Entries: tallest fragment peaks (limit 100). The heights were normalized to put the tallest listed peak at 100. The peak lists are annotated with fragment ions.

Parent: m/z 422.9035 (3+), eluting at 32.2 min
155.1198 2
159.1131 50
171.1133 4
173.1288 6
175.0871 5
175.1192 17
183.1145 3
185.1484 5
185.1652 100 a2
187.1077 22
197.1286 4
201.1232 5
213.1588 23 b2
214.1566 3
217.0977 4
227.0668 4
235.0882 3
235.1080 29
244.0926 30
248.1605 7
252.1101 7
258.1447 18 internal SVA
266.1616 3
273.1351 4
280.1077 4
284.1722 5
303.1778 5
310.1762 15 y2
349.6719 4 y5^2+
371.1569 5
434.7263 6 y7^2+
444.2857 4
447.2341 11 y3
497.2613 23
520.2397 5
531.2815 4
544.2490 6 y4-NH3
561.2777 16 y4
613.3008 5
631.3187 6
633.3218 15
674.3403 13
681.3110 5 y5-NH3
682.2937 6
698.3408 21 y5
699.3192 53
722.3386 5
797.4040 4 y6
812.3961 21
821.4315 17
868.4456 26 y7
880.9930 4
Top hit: VLSVAVHNHYK (very strong)
PTMs: none; Precursor error: +0.5 ppm; Intensity explained: 38%; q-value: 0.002; Source protein: ATP-dependent Clp protease ATP-binding subunit ClpX (clpX, A0ABM8QZX3)

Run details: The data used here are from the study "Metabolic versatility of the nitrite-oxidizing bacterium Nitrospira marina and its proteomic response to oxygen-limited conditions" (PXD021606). The sample analysed here came from Nitrospira marina Nb-295. Proteins were cut into peptides with trypsin. The data come from Q Exactive.